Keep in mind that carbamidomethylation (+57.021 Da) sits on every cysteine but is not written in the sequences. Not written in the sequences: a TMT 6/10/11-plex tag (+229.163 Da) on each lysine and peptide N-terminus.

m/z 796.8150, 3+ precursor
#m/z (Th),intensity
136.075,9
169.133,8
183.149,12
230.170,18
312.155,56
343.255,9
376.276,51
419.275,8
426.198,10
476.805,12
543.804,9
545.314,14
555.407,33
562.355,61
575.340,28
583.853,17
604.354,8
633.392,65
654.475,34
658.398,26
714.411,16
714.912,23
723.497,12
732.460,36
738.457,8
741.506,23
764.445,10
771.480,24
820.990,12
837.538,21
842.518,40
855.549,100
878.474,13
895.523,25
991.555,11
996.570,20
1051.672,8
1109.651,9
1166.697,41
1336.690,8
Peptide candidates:
1) LLVVSNPVDILTYVAWK, very high, 98%
Molecular formula: C109[13C]8H188N22[15N]2O28 | Precursor error: -0.1 ppm
What each peak is:
m/z 136.075: imm Y
m/z 230.170: tag ion
m/z 312.155: internal PVD
m/z 343.255: b1
m/z 376.276: y1
m/z 426.198: internal NPVD
m/z 555.407: b3
m/z 562.355: y2
m/z 633.392: y3
m/z 654.475: b4
m/z 723.497: b5-H2O
m/z 732.460: y4
m/z 741.506: b5
m/z 837.538: b6-H2O
m/z 855.549: b6
m/z 895.523: y5
m/z 996.570: y6
m/z 1051.672: b8
m/z 1109.651: y7
m/z 1166.697: b9

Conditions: Sample organism: Felis catus. The sample: material: kidney medulla. Enzyme: trypsin. MS used: Orbitrap Fusion Lumos.